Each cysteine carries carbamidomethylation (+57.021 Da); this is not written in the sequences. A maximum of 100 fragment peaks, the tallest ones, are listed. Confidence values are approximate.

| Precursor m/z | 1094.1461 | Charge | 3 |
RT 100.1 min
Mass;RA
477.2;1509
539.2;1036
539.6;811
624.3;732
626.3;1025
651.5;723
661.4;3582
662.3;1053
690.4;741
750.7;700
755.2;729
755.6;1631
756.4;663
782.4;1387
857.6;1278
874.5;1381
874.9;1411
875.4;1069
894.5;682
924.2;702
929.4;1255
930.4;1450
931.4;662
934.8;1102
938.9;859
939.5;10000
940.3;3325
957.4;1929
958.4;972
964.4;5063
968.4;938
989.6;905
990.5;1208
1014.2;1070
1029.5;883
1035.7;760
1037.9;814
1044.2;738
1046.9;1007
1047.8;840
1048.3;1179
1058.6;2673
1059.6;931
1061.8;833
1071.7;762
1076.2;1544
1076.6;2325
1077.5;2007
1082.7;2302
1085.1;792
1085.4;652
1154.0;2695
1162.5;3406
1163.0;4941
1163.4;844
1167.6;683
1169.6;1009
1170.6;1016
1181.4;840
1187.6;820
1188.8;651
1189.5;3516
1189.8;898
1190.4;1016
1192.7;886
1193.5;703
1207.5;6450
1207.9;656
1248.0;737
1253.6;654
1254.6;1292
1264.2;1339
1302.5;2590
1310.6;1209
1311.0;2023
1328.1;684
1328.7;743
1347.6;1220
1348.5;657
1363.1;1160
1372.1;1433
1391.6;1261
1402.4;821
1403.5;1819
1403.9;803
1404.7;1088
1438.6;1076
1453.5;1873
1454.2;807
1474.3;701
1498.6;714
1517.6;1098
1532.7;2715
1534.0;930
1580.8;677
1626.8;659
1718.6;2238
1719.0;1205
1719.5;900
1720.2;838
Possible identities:
#1 RPDYEPGNFLGTSQWETDETW(+15.99)ESYQTK: strong, 90%
Chemical formula: C145H202N36O52 | Calculated mass: 3279.4269 Da | Mass error: -3.2 ppm | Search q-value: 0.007 | Protein match: Uncharacterized protein (AB1Y20_012576, A0AB34IJ68) | Taxon: Prymnesium parvum | Order not shown by the fragments: R1-E5, P6-N8, G11-T12, E19-T20, T26-K27
Fragment matches: 539.2 is y4, 626.3 is y5, 661.4 is b5, 662.3 is b5 iso1, 755.2 is y6, 874.9 is b15²⁺, 924.2 is y14²⁺, 929.4 is b8, 930.4 is b16-H2O²⁺, 939.5 is b16²⁺, 957.4 is y7, 958.4 is y7 iso1, 990.5 is b17²⁺, 1076.6 is b9, 1077.5 is b9 iso1, 1162.5 is b20²⁺, 1167.6 is y19-H2O²⁺, 1169.6 is y9-H2O, 1187.6 is y9, 1188.8 is y9 iso1, 1189.5 is b10, 1254.6 is b21-H2O²⁺, 1302.5 is y10, 1311.0 is y22²⁺, 1328.1 is b22²⁺, 1347.6 is b12, 1348.5 is b12 iso1, 1372.1 is b23²⁺, 1403.5 is y11, 1453.5 is b24²⁺, 1517.6 is b25²⁺, 1532.7 is y12, 1718.6 is y13

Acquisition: Source organism: Prymnesium parvum. Conditions of this sample: strain: 12B1; material: lyophilized cell pellet; extract: tryptic peptides (urea/SDS lysate). Proteolytic enzyme: trypsin. MS2 spectra: CID, acquired on Orbitrap Fusion. Expect fragment mass errors of up to 0.5 m/z.